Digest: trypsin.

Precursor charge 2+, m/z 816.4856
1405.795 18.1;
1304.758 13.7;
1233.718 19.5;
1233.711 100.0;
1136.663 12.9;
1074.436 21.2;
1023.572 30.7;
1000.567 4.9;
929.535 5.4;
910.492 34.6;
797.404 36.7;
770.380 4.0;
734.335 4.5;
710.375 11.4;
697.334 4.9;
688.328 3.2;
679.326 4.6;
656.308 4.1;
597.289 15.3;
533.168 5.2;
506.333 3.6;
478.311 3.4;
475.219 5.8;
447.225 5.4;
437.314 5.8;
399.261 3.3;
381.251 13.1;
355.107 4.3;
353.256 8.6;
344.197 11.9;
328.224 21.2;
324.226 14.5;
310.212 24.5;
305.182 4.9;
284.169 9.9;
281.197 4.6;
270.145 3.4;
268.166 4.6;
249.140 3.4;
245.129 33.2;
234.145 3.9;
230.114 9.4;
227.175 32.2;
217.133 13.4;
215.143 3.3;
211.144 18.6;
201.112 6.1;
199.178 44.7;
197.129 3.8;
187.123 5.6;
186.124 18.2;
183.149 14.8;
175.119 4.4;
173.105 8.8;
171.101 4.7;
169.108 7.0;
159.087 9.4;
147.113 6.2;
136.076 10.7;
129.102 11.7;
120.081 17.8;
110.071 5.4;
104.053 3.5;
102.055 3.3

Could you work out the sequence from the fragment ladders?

Precursor at m/z 816.4856 and 2+, hence neutral mass 1630.957 Da.

From a start of water plus a proton (19.018), the y ions read from the C-terminal end:
y1 147.113: +128.095 = K
y2 234.145: +87.032 = S
y3 305.182: +71.037 = A
y5 597.289: +292.107 = a gap that may be E + Y (this step gives no order)
y6 710.375: +113.086 = L/I
y7 797.404: +87.029 = S
y8 910.492: +113.088 = L/I
y9 1023.572: +113.080 = L/I
y10 1136.663: +113.091 = L/I
y11 1233.711: +97.048 = P
y12 1304.758: +71.047 = A
y13 1405.795: +101.037 = T
MH+ exceeds the last y ion by 226.17, corresponding to perhaps L/I + L/I

The b ladder begins at 1.007 (a proton) and is read from the N-terminus:
b2 227.175: +226.168 = perhaps L/I + L/I
b3 328.224: +101.049 = T
b4 399.261: +71.037 = A

Result: [226.168 Da]TAPLLLSL[292.107 Da]ASK, incomplete where a mass is shown. Each L may be isoleucine.

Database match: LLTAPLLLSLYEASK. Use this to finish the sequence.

LL accounts for the 226.168 gap (calc. 226.168).
YE accounts for the 292.107 gap (calc. 292.106).
Its calculated mass is 1630.955 Da, and the precursor gives 1630.957.

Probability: 99%
Labelled peaks:
imm. E 102.055
y1-H2O+ 129.102
imm. Y 136.076
y1+ 147.113
internal PL-CO 183.149
internal PL 211.144
b2+ 227.175
y2+ 234.145
internal TAP 270.145
y3+ 305.182
b3-H2O+ 310.212
internal PLL 324.226
b3+ 328.224
b4-H2O+ 381.251
b4+ 399.261
internal PLLL 437.314
y5+ 597.289
y6+ 710.375
y7+ 797.404
y8+ 910.492
y9+ 1023.572
y10+ 1136.663
y11+ 1233.711
y12+ 1304.758
y13+ 1405.795